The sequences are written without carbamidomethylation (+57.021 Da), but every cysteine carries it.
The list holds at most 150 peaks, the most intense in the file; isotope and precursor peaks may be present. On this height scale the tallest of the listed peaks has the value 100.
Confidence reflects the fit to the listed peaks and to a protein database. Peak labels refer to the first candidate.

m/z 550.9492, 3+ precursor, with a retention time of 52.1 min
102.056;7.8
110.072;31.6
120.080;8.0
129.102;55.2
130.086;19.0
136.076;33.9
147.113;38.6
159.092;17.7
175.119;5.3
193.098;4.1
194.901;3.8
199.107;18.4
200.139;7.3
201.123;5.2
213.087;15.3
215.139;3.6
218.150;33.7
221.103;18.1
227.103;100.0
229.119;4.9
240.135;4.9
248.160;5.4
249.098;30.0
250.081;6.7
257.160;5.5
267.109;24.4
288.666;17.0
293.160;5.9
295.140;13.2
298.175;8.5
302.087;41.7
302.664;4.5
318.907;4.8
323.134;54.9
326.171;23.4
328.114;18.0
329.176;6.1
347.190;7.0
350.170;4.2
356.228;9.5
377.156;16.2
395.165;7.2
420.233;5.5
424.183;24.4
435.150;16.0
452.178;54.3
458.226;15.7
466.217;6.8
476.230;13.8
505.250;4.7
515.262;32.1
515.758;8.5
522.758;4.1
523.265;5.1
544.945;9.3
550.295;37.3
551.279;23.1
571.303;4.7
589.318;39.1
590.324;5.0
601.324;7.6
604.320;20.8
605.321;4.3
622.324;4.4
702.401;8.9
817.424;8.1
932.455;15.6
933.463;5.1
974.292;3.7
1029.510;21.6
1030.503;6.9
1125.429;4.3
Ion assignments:
102.056 → a1
110.072 → Imm-H
129.102 → y1-18
130.086 → y1-17
147.113 → y1
200.139 → y2-18
201.123 → y2-17
213.087 → PD internal
218.150 → y2
229.119 → DL internal
249.098 → b2-18
257.160 → QK internal
267.109 → b2
302.664 → b5-18^2
328.114 → PDD internal
329.176 → y3-18
347.190 → y3
356.228 → QKV internal
377.156 → b3-18
395.165 → b3
458.226 → y4-18
466.217 → b8-18^2
476.230 → y4
505.250 → b4-18
515.262 → y9^2
522.758 → b9-18^2
523.265 → b4
544.945 → prec-18^3
571.303 → y5-18
589.318 → y5
590.324 → y5 M+1
604.320 → b5-18
605.321 → b5-18 M+1
622.324 → b5
702.401 → y6
817.424 → y7
932.455 → y8
933.463 → y8 M+1
1029.510 → y9
Matches:
- EHQKVPDDLLEEAK	firm
PTMs: none; Formula: C71H115N19O26; Error: -0.2 ppm; Intensity explained: 49%; Bond coverage: 12 of 13; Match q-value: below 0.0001; Taxon: Arabidopsis thaliana; Precursor neutral mass: 1649.826 Da; Residues the ladder does not order: E1-H2

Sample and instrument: Origin (species): Arabidopsis thaliana. Experimental condition: strain: Columbia-0; genotype: wild type. Protein cleavage by trypsin. The measurements used Q Exactive HF as the mass spectrometer and HCD for fragmentation.